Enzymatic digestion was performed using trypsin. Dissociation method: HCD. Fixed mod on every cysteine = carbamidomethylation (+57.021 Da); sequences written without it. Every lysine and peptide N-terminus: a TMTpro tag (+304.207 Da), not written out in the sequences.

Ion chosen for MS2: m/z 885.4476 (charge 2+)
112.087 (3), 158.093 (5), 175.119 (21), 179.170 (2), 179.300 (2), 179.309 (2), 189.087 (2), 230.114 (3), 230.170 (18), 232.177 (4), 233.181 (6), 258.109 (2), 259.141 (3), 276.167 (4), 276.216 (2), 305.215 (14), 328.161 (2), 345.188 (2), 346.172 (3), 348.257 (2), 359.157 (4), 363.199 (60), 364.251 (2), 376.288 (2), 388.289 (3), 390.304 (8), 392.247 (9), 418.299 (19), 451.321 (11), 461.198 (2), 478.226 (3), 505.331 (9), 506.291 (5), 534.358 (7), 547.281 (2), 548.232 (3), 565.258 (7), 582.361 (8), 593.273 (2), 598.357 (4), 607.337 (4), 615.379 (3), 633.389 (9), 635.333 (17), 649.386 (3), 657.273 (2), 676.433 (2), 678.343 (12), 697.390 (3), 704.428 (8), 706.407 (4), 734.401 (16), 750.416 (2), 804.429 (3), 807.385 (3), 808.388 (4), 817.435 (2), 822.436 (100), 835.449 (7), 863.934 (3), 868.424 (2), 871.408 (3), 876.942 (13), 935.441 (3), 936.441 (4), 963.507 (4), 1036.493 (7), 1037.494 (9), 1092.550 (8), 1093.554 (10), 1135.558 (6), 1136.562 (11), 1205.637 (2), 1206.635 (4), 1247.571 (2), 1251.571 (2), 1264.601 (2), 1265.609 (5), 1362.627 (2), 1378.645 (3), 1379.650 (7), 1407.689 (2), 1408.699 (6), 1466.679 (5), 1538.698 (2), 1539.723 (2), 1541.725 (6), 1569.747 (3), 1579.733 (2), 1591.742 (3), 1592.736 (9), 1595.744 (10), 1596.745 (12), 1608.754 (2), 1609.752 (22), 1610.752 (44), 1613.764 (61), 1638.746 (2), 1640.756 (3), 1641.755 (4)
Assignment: SNEVTQEISDSTR (99%)
Modified residues: only the fixed ones; Calculated mass: 1768.8764 Da; Explained intensity: 34%; Backbone bonds with an ion: 12 of 12; Protein: Mitogen-activated protein kinase kinase kinase kinase 3 (MAP4K3, Q8IVH8); Measured neutral mass: 1768.881 Da; Stretches of unproven order: none
Peak identities: 175.119 -> y1 | 276.167 -> y2 | 363.199 -> y3 | 478.226 -> y4 | 565.258 -> y5 | 678.343 -> y6 | 807.385 -> y7 | 935.441 -> y8 | 1036.493 -> y9 | 1135.558 -> y10 | 1264.601 -> y11 | 1378.645 -> y12 | 392.247 -> b1 | 506.291 -> b2 | 635.333 -> b3 | 734.401 -> b4 | 835.449 -> b5 | 963.507 -> b6 | 1092.550 -> b7 | 1205.637 -> b8 | 1407.689 -> b10 | 158.093 -> y1-NH3 | 259.141 -> y2-NH3 | 345.188 -> y3-H2O | 346.172 -> y3-NH3 | 461.198 -> y4-NH3 | 548.232 -> y5-NH3 | 1247.571 -> y11-NH3 | 817.435 -> b5-H2O | 364.251 -> a1 | 607.337 -> a3 | 706.407 -> a4 | 359.157 -> int(TQE) | 112.087 -> R-NH3 immonium | 305.215 -> intact tag | 1093.554 -> b7 iso1